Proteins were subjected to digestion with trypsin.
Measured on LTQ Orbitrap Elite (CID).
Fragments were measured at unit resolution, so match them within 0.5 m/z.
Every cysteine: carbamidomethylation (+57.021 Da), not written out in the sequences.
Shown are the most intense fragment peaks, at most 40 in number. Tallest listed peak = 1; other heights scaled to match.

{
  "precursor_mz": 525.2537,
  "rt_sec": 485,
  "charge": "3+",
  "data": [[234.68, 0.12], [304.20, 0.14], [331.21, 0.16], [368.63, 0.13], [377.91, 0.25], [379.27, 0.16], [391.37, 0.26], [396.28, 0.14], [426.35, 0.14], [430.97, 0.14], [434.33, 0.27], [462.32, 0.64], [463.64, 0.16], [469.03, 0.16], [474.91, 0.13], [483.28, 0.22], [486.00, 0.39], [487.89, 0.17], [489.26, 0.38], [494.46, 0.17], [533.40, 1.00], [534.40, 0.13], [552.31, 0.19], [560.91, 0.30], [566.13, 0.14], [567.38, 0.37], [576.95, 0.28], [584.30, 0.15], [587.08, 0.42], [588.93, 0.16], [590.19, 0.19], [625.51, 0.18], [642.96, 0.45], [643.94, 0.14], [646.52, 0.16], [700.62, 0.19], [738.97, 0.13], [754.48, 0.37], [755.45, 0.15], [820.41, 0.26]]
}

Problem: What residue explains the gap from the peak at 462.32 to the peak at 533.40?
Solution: Gap: 71.08 | Match: alanine (A) | Residue mass: 71.04

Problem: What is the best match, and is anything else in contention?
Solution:
1. PGKSPDGDSSLAASER [0.99]

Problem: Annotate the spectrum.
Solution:
y2: 304.20
y3: 391.37
y4: 462.32
y5: 533.40
y6: 646.52
y15^2: 738.97
b8: 754.48
b8^2: 377.91
b15^2: 700.62
y5 isotope: 534.40
b8 isotope: 755.45

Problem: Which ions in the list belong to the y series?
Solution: y2, y3, y4, y5, y6 and y15.

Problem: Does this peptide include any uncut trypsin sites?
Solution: Number missed: 1, directly after K3.

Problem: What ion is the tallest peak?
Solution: m/z 533.40 represents y5, namely the last 5 residues (AASER), charge 1+.